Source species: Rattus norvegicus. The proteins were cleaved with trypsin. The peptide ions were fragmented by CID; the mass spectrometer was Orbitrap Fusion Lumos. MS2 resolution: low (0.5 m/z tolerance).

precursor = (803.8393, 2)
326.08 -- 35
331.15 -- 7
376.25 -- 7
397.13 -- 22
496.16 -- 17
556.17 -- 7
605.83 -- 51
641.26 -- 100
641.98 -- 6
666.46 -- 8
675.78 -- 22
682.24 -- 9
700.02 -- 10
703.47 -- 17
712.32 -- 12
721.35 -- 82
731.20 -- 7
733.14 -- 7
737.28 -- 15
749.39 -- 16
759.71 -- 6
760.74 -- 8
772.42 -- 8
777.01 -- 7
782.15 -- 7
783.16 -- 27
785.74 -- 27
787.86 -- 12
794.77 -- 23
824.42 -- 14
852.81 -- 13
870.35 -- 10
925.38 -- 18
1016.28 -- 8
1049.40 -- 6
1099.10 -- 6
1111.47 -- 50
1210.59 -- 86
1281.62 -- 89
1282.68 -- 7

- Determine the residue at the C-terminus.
  The residue is phenylalanine (F).

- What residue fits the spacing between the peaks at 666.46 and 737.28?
  A gap of 70.82 fits alanine (A), residue mass 71.04.

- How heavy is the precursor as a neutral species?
  (m/z − 1.00728) × 2 = 1605.664 Da.

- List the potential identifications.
  (+229.16)-C(+57.02)EM(+15.99)ASTGEVAC(+57.02)F
Chance of being right: 0.99

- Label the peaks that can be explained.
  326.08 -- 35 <y(2)>
331.15 -- 7 <unknown>
376.25 -- 7 <unknown>
397.13 -- 22 <y(3)>
496.16 -- 17 <y(4)>
556.17 -- 7 <unknown>
605.83 -- 51 <unknown>
641.26 -- 100 <unknown>
641.98 -- 6 <unknown>
666.46 -- 8 <b(3)>
675.78 -- 22 <unknown>
682.24 -- 9 <y(6)>
700.02 -- 10 <unknown>
703.47 -- 17 <unknown>
712.32 -- 12 <unknown>
721.35 -- 82 <unknown>
731.20 -- 7 <unknown>
733.14 -- 7 <unknown>
737.28 -- 15 <b(4)>
749.39 -- 16 <unknown>
759.71 -- 6 <unknown>
760.74 -- 8 <unknown>
772.42 -- 8 <unknown>
777.01 -- 7 <unknown>
782.15 -- 7 <unknown>
783.16 -- 27 <unknown>
785.74 -- 27 <unknown>
787.86 -- 12 <unknown>
794.77 -- 23 <prec-H2O^2+>
824.42 -- 14 <b(5)>
852.81 -- 13 <unknown>
870.35 -- 10 <y(8)>
925.38 -- 18 <b(6)>
1016.28 -- 8 <unknown>
1049.40 -- 6 <unknown>
1099.10 -- 6 <unknown>
1111.47 -- 50 <b(8)>
1210.59 -- 86 <b(9)>
1281.62 -- 89 <b(10)>
1282.68 -- 7 <b(10) iso1>